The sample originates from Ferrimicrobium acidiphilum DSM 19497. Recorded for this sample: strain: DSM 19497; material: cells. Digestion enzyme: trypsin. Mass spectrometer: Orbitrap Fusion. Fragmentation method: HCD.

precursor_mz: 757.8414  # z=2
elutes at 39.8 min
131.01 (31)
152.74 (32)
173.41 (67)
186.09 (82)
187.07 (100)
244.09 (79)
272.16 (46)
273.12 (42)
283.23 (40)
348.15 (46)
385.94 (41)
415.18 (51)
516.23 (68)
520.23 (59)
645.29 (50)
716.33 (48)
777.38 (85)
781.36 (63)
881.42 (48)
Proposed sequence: DAIDTFAGGFATSGQG
Estimated probability: 90%
Other contenders: none
PTMs: none
Share of listed intensity explained: 68%
Order not shown by the fragments: D1-A2, I3-D4, F6-A7, G8-F10, A11-T12, S13-G16
Identified fragments:
186.09  y2-H2O
187.07  b2
244.09  y3-NH3
272.16  a3
273.12  int. SGQ
348.15  y4
415.18  b4
516.23  b5
520.23  y6
645.29  b6-H2O
716.33  b7-H2O
781.36  y9